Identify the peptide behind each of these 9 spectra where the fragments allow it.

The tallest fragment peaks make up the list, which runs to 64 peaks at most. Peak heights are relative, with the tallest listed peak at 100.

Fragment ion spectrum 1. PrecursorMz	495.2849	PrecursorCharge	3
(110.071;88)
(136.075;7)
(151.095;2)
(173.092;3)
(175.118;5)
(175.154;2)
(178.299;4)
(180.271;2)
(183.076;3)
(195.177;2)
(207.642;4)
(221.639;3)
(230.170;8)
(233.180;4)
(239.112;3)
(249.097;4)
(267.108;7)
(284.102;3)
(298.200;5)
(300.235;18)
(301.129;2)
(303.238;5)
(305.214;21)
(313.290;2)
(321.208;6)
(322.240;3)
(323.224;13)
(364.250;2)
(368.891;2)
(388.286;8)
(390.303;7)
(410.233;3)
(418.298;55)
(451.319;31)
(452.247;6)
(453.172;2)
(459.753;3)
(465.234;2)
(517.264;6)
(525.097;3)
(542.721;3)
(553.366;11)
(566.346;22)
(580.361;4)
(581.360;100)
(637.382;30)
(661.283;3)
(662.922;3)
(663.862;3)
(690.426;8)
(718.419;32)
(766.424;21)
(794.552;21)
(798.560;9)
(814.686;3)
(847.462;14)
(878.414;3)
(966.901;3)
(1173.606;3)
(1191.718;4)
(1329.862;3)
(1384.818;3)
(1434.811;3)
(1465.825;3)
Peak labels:
- y1 +K(tmtpro), 451.319
- y2 +D, 566.346
- y3 +A, 637.382
- y4 +E, 766.424
- y5^2+ +H, 452.247
- b1 +(tmtpro)-L, 418.298
- b2 +Y, 581.360
- b3 +H, 718.419
- b4 +E, 847.462
- b5^2+ +A, 459.753
- b6^2+ +D, 517.264
- a1, 390.303
- a2, 553.366
- a3, 690.426
- int. HE-28, 239.112
- int. HE-18, 249.097
- int. HE, 267.108
- int. YH, 301.129
- int. HEAD, 453.172
- immonium H, 110.071
- immonium Y, 136.075
- intact tag, 305.214
Proposed peptide: (tmtpro)-LYHEADK(tmtpro) - 99%
Cleavages seen: 6 of 6; Stretches of unproven order: none

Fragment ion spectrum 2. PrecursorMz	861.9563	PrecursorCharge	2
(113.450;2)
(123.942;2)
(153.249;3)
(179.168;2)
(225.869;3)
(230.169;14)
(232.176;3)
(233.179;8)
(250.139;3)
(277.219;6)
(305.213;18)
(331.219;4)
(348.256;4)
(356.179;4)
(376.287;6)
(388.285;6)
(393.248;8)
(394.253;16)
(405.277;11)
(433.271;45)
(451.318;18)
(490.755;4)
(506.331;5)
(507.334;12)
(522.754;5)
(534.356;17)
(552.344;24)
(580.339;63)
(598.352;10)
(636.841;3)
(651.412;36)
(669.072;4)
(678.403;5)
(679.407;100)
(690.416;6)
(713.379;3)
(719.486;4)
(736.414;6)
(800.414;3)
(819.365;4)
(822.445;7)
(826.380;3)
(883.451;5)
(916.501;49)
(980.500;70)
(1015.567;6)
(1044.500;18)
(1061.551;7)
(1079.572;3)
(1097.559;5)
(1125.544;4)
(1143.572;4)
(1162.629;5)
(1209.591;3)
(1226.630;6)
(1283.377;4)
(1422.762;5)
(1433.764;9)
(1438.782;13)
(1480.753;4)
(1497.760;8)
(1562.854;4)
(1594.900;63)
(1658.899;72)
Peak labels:
- y1 +K(tmtpro), 451.318
- y2 +M(ox), 598.352
- y3 +D, 713.379
- y4 +S, 800.414
- y6 +PM(ox), 1044.500
- y6^2+, 522.754
- y7 +V, 1143.572
- b1 +(tmtpro)-Q, 433.271
- b2 +F, 580.339
- b3 +V, 679.407
- b7, 1125.544
- y2-64, 534.356
- y4-64, 736.414
- y5-64, 883.451
- y6-64, 980.500
- y6-64^2+, 490.755
- y7-64, 1079.572
- y8-64, 1226.630
- b7-64, 1061.551
- a1, 405.277
- a2, 552.344
- a3, 651.412
- a7, 1097.559
- intact tag, 305.213
Proposed peptide: (tmtpro)-QFVPM(ox)SDM(ox)K(tmtpro) - 99%
Cleavages seen: 7 of 8; Stretches of unproven order: P4-M5

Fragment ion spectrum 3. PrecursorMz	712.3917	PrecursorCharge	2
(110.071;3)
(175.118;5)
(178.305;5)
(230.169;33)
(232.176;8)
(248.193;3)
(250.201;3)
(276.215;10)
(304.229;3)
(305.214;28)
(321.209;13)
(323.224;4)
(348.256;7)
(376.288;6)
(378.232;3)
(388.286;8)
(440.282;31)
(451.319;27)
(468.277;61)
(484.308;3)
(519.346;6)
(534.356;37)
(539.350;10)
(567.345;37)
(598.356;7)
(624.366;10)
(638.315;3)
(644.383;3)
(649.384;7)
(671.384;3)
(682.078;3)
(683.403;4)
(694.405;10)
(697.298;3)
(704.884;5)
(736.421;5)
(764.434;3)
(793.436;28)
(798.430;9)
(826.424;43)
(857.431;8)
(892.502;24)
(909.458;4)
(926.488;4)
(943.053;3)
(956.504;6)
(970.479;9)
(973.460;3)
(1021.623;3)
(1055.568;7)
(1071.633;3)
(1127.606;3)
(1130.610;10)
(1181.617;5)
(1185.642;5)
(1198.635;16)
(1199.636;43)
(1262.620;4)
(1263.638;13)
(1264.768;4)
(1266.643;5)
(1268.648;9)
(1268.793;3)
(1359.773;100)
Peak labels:
- y1 +K(tmtpro), 451.319
- y2 +M(ox), 598.356
- y5 +GSD, 857.431
- y6 +V, 956.504
- b1 +(tmtpro)-Y, 468.277
- b2 +V, 567.345
- b3 +G, 624.366
- b5 +SD, 826.424
- b6 +M(ox), 973.460
- y2-64, 534.356
- y3-64, 649.384
- y5-64, 793.436
- y6-64, 892.502
- b6-64, 909.458
- a1, 440.282
- a2, 539.350
- a5, 798.430
- intact tag, 305.214
Proposed peptide: (tmtpro)-YVGSDM(ox)K(tmtpro) - 98%
Cleavages seen: 5 of 6; Stretches of unproven order: S4-D5

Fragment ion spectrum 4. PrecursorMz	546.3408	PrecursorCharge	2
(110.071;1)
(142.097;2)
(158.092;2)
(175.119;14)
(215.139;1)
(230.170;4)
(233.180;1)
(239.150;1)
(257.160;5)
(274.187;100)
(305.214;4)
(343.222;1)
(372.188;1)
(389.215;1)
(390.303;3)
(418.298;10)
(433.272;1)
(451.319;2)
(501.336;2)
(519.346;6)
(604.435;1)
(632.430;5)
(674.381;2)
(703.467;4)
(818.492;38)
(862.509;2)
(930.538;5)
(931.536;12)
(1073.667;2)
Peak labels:
- y1 +R, 175.119
- y2 +V, 274.187
- y3 +D, 389.215
- y6 +TIA, 674.381
- b1 +(tmtpro)-L, 418.298
- b2 +T, 519.346
- b3 +I, 632.430
- b4 +A, 703.467
- b5 +D, 818.492
- y1-17, 158.092
- y2-17, 257.160
- y3-17, 372.188
- b2-18, 501.336
- a1, 390.303
- a3, 604.435
- int. TI, 215.139
- intact tag, 305.214
Proposed peptide: (tmtpro)-LTIADVR - 75%; or (tmtpro)-LTLADVR - 25%
These differ only by I and L, which have the same mass.

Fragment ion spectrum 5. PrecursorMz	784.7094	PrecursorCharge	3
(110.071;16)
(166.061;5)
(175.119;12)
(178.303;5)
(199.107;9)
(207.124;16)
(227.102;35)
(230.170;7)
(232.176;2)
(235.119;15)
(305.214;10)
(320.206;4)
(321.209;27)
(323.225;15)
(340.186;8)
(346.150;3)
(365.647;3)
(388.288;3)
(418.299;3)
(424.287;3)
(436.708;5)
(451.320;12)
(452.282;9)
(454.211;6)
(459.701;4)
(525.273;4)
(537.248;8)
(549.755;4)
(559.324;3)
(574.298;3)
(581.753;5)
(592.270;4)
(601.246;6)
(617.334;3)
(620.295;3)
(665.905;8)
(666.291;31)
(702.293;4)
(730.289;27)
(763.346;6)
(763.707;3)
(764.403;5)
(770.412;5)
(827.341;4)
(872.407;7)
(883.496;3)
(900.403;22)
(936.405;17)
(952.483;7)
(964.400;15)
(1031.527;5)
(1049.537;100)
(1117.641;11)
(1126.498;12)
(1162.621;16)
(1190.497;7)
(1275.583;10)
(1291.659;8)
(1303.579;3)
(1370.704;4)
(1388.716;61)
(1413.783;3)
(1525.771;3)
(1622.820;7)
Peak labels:
- y1 +R, 175.119
- y5, 617.334
- y6 +F, 764.403
- y8 +ST, 952.483
- y9 +P, 1049.537
- y9^2+, 525.273
- y10 +I, 1162.621
- y11 +E, 1291.659
- y12 +P, 1388.716
- y13 +H, 1525.771
- y14 +P, 1622.820
- b1 +[+304.2071]-C[+45.9877], 454.211
- b2 +M[+15.9949], 601.246
- b3 +E, 730.289
- b4 +P, 827.341
- b5 +H, 964.400
- b7 +PE, 1190.497
- b8 +I, 1303.579
- y9-18, 1031.527
- y12-18, 1370.704
- b2-64, 537.248
- b3-64, 666.291
- b4-64, 763.346
- b5-64, 900.403
- b7-64, 1126.498
- a3, 702.293
- a5, 936.405
- a8, 1275.583
- int. EP-28, 199.107
- int. PH-28, 207.124
- int. EP, 227.102
- int. PH, 235.119
- int. PEI, 340.186
- int. PHPEI, 574.298
- immonium H, 110.071
- intact tag, 305.214
Proposed peptide: [+304.2071]-C[+45.9877]M[+15.9949]EPHPEIPSTFNSLQR - 90%

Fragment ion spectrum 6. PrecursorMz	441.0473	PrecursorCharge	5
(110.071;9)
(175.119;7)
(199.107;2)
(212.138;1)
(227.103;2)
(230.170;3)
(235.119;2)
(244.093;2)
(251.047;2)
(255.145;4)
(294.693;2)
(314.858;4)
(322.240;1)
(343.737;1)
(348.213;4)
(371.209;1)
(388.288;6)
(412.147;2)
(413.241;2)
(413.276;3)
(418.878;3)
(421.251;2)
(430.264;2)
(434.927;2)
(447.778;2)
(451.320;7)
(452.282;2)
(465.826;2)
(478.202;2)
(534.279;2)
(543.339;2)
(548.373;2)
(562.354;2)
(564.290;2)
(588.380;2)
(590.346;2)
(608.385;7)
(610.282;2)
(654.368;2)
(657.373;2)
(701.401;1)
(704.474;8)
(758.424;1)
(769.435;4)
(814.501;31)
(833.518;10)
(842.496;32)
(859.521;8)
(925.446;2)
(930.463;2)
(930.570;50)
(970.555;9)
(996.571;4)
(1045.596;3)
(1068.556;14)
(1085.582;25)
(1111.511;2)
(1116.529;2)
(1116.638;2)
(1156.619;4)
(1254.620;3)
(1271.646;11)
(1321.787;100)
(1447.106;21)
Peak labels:
- y1 +R, 175.119
- y3 +K(tmtpro)P, 704.474
- y4 +E, 833.518
- y5 +P, 930.570
- y6 +D, 1045.596
- y7 +A, 1116.638
- b1 +(tmtpro)-F, 452.282
- b2 +R, 608.385
- b4 +PH, 842.496
- b5 +Q, 970.555
- b6 +D, 1085.582
- b7 +A, 1156.619
- b8 +D, 1271.646
- y2-17, 255.145
- b4-17^2+, 413.241
- b6-17, 1068.556
- b8-17, 1254.620
- a4, 814.501
- int. PE-28, 199.107
- int. PE, 227.103
- int. PH, 235.119
- int. QD, 244.093
- int. PHQD, 478.202
- int. EK(tmtpro), 562.354
- immonium H, 110.071
Proposed peptide: (tmtpro)-FRPHQDADPEK(tmtpro)PR - 99%
Cleavages seen: 10 of 12; Stretches of unproven order: P3-H4, K11-P12

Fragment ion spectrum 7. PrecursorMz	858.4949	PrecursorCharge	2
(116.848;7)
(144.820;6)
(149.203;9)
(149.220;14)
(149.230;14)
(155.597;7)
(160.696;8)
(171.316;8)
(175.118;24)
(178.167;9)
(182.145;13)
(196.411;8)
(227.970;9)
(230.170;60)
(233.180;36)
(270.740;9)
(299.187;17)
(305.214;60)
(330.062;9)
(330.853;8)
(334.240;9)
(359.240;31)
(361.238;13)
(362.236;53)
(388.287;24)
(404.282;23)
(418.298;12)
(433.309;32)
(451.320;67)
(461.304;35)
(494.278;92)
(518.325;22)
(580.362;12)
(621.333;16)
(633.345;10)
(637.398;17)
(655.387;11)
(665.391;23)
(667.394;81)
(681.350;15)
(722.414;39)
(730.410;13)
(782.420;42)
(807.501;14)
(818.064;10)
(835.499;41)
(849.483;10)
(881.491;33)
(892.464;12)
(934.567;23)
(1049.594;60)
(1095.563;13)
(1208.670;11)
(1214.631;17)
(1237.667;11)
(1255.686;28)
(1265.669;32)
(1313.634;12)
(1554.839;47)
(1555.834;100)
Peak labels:
- y1 +K(tmtpro), 451.320
- y2 +E, 580.362
- y3 +S, 667.394
- y4 +D, 782.420
- y5 +V, 881.491
- y9, 1255.686
- b1 +(tmtpro)-G, 362.236
- b2 +V, 461.304
- b3 +G, 518.325
- b4 +F, 665.391
- b5 +G, 722.414
- b6 +L, 835.499
- b7 +V, 934.567
- b8 +D, 1049.594
- b10 +SE, 1265.669
- y9-18, 1237.667
- a1, 334.240
- a2, 433.309
- a4, 637.398
- a6, 807.501
- prec-18^2+, 849.483
- intact tag, 305.214
Proposed peptide: (tmtpro)-GVGFGLVDSEK(tmtpro) - 99%
Cleavages seen: 10 of 10; Stretches of unproven order: none

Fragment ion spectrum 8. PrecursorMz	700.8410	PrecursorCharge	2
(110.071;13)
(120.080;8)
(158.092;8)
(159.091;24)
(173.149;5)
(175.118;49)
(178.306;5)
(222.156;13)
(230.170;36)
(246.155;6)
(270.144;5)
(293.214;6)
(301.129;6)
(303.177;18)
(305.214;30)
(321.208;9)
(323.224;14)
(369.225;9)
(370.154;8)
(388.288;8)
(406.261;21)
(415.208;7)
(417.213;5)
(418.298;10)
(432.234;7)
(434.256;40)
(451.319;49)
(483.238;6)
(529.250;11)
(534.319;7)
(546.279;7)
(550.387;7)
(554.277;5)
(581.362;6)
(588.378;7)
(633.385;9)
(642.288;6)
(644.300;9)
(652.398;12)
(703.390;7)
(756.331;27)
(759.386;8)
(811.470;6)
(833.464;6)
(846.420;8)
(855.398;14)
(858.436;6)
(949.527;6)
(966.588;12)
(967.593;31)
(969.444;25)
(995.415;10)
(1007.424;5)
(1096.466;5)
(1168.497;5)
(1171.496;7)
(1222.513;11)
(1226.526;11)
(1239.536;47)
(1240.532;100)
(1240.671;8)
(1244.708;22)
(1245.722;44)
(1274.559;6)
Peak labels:
- y1 +R, 175.118
- y2 +A, 246.155
- y3 +W, 432.234
- y4 +N, 546.279
- y6 +NV, 759.386
- y7 +S, 846.420
- y8 +C[+45.9877], 995.415
- b1 +[+304.2071]-T, 406.261
- b3 +C[+45.9877]S, 642.288
- b4 +N, 756.331
- b5 +V, 855.398
- b6 +N, 969.444
- y1-17, 158.092
- y3-17, 415.208
- y4-17, 529.250
- immonium W, 159.091
- intact tag, 305.214
Proposed peptide: [+304.2071]-TC[+45.9877]SNVNWAR - 90%

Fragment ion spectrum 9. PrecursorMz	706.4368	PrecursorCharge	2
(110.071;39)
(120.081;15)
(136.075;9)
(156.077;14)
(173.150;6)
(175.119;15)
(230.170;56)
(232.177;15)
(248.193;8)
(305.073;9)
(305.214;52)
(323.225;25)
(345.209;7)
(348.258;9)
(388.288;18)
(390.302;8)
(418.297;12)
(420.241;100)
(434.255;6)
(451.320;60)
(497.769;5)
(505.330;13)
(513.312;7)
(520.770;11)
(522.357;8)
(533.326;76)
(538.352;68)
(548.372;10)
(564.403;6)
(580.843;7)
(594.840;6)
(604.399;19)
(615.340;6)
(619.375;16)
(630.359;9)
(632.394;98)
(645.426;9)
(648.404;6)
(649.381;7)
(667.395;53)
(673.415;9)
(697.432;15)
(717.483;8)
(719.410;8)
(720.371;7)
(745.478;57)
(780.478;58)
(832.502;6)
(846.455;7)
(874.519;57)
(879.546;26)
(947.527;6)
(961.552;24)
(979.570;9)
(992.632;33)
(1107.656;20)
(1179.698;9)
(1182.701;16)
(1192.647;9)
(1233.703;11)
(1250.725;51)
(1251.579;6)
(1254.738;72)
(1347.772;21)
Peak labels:
- y1 +K(tmtpro), 451.320
- y2 +S, 538.352
- y3 +E, 667.395
- y4 +L, 780.478
- y5 +V, 879.546
- y6 +L, 992.632
- b1 +(tmtpro)-D, 420.241
- b2 +L, 533.326
- b3 +V, 632.394
- b4 +L, 745.478
- b5 +E, 874.519
- b6 +S, 961.552
- y3-18, 649.381
- a2, 505.330
- a3, 604.399
- a4, 717.483
- prec-18^2+, 697.432
- intact tag, 305.214
Proposed peptide: (tmtpro)-DLVLESK(tmtpro) - 99%
Cleavages seen: 6 of 6; Stretches of unproven order: none

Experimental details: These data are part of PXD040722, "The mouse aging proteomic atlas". The material is from Mus musculus. The protease used was trypsin. Acquisition instrument: Orbitrap Fusion Lumos.